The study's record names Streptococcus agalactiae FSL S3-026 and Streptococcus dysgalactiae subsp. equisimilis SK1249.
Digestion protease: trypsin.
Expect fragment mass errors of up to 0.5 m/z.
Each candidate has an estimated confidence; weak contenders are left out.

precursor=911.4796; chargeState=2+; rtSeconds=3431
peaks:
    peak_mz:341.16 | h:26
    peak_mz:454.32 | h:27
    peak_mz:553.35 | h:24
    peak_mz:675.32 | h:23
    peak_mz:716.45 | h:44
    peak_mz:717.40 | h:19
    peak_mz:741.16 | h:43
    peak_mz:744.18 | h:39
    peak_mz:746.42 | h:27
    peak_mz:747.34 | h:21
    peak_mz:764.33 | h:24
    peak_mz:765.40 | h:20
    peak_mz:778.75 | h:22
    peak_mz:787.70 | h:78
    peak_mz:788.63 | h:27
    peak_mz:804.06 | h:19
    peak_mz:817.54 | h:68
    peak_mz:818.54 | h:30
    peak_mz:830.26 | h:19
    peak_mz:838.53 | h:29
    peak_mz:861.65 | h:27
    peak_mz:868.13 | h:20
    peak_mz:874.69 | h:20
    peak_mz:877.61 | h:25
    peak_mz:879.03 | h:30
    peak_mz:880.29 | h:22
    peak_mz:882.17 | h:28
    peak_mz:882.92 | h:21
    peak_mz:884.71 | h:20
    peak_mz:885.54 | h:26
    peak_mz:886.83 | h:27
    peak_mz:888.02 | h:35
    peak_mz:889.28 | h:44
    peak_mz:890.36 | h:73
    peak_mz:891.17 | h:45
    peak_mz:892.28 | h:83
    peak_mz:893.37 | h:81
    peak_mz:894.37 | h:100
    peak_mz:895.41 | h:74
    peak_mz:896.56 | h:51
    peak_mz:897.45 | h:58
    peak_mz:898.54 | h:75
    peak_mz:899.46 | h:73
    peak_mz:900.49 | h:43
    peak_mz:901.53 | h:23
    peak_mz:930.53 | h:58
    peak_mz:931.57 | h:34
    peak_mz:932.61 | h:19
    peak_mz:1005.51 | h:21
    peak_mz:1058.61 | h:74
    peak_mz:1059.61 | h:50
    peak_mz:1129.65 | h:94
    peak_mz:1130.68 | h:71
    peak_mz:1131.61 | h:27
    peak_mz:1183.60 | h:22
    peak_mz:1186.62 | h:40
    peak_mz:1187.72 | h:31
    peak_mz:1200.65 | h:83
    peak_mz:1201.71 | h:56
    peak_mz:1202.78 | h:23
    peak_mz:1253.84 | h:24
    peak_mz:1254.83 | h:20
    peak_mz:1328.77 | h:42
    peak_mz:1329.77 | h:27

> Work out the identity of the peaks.
y3 (341.16), y4 (454.32), y5 (553.35), b7-H2O (675.32), y6 (716.45), y6 M+1 (717.40), y14++ (744.18), b8-H2O (746.42), b8 (764.33), y15++ (787.70), y7 (817.54), y7 M+1 (818.54), b16++ (838.53), y8 (930.53), y8 M+1 (931.57), b10 (1005.51), y9 (1058.61), y9 M+1 (1059.61), y10 (1129.65), y10 M+1 (1130.68), y11 (1200.65), y11 M+1 (1201.71), y12 (1328.77), y12 M+1 (1329.77)

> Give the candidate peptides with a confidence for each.
TFSSAQAAQLTYVIGHK - 99%

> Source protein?
Immunogenic secreted protein (NCTC9828_00798, A0AB74H3F2, Streptococcus agalactiae), residues 496 to 512; the same sequence is also encoded elsewhere (other genes: 3).

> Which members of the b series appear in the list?
b8, b10 and b16.

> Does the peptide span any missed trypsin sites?
None were missed.